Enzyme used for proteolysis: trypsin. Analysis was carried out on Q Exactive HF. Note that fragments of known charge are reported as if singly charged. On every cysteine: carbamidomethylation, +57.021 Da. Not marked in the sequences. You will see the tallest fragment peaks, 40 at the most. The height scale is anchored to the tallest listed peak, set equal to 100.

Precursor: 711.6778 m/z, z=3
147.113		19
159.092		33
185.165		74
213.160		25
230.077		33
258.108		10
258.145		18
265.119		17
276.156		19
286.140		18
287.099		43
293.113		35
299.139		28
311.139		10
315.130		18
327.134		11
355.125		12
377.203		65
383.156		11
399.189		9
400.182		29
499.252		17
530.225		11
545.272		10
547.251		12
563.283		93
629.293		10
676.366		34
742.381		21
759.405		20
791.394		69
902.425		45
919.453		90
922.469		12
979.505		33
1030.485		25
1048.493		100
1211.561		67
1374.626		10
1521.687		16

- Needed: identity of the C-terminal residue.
  Lysine, i.e. K.

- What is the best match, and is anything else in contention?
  {"VINDGLFYYEQDLWTEK": "99%"}

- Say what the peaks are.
  147.11 = y1+ | 159.09 = imm. W | 185.17 = a2+ | 213.16 = b2+ | 230.08 = int ND | 258.11 = int EQ | 258.15 = y2-H2O+ | 265.12 = int YE-CO | 276.16 = y2+ | 286.14 = int DGL | 287.10 = int NDG | 293.11 = int YE | 299.14 = int YY-CO | 311.14 = int FY | 327.13 = int YY | 377.20 = y3+ | 400.18 = int INDG | 499.25 = b5+ | 545.27 = y4-H2O+ | 563.28 = y4+ | 676.37 = y5+ | 742.38 = b7-NH3+ | 759.41 = b7+ | 791.39 = y6+ | 902.43 = y7-NH3+ | 919.45 = y7+ | 922.47 = b8+ | 1030.49 = y8-H2O+ | 1048.49 = y8+ | 1211.56 = y9+ | 1374.63 = y10+ | 1521.69 = y11+

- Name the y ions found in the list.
  y1, y2, y3, y4, y5, y6, y7, y8, y9, y10 and y11.

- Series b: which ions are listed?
  b2, b5, b7 and b8.